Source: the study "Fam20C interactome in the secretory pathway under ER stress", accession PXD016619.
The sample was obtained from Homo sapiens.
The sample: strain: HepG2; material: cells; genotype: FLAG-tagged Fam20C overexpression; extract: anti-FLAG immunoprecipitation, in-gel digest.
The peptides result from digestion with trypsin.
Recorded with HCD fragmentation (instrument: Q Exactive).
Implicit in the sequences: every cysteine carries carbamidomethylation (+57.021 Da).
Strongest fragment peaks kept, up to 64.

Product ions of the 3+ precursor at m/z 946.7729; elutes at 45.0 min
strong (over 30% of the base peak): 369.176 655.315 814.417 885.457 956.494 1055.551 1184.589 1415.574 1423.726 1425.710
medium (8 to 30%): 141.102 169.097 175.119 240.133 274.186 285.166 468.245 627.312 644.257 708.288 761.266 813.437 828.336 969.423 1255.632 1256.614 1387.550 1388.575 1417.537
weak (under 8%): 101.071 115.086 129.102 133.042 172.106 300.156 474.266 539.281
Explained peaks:
- 814.417: y7
- 1423.726: y14
- 655.315: b7
- 956.494: y9
- 1415.574: b14
- 885.457: y8
- 1055.551: y10
- 369.176: internal PAAE
- 1184.589: y11
- 169.097: internal PA
- 1255.632: y12
- 240.133: internal PAA
- 708.288: b14++
- 175.119: y1
- 285.166: b3
- 274.186: y2
- 141.102: internal PA-CO
- 468.245: internal PAAEV
- 969.423: b10
- 644.257: b13++
- 474.266: y4
- 101.071: a2
- 539.281: internal PAAEVA
- 133.042: immonium C(cam)
- 300.156: internal AEV
Rank 1: GARPSGEPGCSCAQPAAEVAAPGWAQ[+0.9840]VR [probable]
Mods: deamidation on Q26; Mass error: -0.2 ppm; Matched intensity: 82%; Source protein: Extracellular serine/threonine protein kinase FAM20C (FAM20C, Q8IXL6); Position in protein: 37-64; Neutral mass: 2837.297 Da; Residues whose order the peaks leave open: G1-R3, P4-E7, P8-C10, S11-A13, P15-A16, P22-W24, A25-Q26